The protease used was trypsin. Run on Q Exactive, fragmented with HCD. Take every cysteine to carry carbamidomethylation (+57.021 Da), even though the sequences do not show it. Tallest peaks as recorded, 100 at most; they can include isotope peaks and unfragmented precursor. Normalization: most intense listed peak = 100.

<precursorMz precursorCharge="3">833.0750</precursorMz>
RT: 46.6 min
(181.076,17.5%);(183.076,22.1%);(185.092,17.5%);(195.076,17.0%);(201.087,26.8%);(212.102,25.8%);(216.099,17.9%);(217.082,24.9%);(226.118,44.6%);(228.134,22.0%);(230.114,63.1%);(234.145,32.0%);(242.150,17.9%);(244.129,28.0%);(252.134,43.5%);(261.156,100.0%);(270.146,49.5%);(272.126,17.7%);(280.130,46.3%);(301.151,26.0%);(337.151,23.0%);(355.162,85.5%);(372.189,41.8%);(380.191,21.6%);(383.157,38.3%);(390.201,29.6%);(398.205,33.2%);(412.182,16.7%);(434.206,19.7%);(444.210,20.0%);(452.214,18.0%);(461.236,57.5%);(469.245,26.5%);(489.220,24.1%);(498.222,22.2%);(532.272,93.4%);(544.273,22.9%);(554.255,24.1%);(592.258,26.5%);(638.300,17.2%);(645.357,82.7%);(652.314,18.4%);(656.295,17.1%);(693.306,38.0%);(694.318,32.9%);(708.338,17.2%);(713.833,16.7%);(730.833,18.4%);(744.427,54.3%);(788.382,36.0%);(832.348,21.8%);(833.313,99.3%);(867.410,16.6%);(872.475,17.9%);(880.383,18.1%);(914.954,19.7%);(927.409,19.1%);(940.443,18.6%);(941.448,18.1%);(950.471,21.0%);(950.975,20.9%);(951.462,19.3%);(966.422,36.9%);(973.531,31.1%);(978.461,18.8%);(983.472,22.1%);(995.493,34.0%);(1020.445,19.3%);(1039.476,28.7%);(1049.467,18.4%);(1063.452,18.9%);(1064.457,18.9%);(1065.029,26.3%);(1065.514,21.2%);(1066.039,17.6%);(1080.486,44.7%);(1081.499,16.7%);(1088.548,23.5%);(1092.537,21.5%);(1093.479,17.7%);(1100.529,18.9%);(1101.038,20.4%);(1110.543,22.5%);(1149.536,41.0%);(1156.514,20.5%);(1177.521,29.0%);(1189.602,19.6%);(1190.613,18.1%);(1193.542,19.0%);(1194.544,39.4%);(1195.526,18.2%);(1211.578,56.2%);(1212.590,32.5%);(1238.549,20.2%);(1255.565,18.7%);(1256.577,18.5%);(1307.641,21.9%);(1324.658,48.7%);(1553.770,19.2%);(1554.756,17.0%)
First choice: EAPATQASSTTQLTDTQVLAAENK, carrying a sodium ion in place of a proton (+21.982 Da) at an undetermined site (confidence 0.90)
Source protein: Melanoma-associated antigen D2 (MAGED2, Q9UNF1); Position in protein: 77-100; Taxon: Homo sapiens; Neutral mass: 2496.203 Da
Assigned peaks: 183.08 b2-H2O, 201.09 b2, 244.13 y2-NH3, 261.16 y2, 270.15 a3, 272.13 AAE internal, 280.13 b3-H2O, 301.15 ATQ internal, 372.19 y3-H2O, 390.20 y3, 398.21 PATQ internal, 444.21 y4-NH3, 452.21 b5-H2O, 461.24 y4, 532.27 y5, 645.36 y6, 744.43 y7, 872.48 y8, 914.95 y17++, 927.41 b10-NH3, 950.47 y18++, 950.98 y18++ isotope, 973.53 y9, 1065.03 y20++, 1092.54 y10-H2O, 1100.53 y21++, 1101.04 y21++ isotope, 1110.54 y10, 1156.51 b12-NH3, 1194.54 y11-NH3, 1211.58 y11, 1212.59 y11 isotope, 1307.64 y12-NH3, 1324.66 y12, 1553.77 y14